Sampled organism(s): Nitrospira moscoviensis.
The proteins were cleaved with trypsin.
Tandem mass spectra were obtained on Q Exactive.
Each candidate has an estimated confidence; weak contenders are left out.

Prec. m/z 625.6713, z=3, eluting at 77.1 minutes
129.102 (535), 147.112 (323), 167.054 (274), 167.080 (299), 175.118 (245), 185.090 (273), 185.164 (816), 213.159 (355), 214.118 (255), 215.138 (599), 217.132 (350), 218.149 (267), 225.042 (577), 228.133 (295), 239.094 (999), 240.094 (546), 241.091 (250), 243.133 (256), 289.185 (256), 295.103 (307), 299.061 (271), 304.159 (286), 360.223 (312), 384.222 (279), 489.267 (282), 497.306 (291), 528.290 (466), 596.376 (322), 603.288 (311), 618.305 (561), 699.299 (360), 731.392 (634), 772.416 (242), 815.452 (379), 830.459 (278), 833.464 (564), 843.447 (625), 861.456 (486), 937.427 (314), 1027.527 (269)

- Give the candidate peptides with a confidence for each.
  1. ELFRPFAPSVLEEAAAK: secure

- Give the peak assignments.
  129.102 [y1-18]; 147.112 [y1]; 214.118 [int AAA]; 215.138 [a2]; 218.149 [y2]; 243.133 [b2]; 289.185 [y3]; 360.223 [y4]; 489.267 [y5]; 528.290 [b4-18]; 618.305 [y6]; 731.392 [y7]; 772.416 [b6-18]; 830.459 [y8]; 833.464 [a7]; 843.447 [b7-18]; 861.456 [b7]; 1027.527 [b9-18]

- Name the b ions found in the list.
  b2 and b7.

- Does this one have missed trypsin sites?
  No site was missed.